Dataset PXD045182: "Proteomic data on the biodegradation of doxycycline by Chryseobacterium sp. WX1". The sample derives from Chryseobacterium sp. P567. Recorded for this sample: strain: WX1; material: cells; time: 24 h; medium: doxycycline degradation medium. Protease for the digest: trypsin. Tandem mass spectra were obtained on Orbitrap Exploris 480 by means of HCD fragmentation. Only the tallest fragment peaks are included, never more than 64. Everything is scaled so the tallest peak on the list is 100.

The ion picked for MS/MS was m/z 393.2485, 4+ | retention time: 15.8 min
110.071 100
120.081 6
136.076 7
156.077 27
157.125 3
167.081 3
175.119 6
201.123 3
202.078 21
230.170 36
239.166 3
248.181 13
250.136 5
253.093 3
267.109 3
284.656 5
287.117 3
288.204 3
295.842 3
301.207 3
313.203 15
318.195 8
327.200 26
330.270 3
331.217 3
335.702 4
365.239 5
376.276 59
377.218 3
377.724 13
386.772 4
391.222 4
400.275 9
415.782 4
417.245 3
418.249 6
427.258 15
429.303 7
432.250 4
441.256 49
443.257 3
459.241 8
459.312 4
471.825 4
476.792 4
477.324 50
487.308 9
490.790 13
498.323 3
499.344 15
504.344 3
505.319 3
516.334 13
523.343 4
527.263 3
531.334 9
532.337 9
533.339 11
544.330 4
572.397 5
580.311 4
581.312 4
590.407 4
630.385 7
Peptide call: K(tmt)ASHEVVITK(tmt)
Confidence: leaning
Lower-ranked matches: (tmt)-KASHEVVITK(tmt) (doubtful)
The site of the modification is ambiguous.
Neutral mass: 1568.965 Da
Peak annotations under the best match: 110.071 -> immonium H, 230.170 -> intact tag, 239.166 -> y2(2+), 267.109 -> HE internal, 318.195 -> b4-H2O(2+), 327.200 -> b4(2+), 330.270 -> a1, 376.276 -> y1, 429.303 -> b2, 432.250 -> b6-H2O(2+), 441.256 -> b6(2+), 459.312 -> y2-H2O, 477.324 -> y2, 490.790 -> b7(2+), 498.323 -> b3-H2O, 516.334 -> b3, 572.397 -> y3-H2O, 590.407 -> y3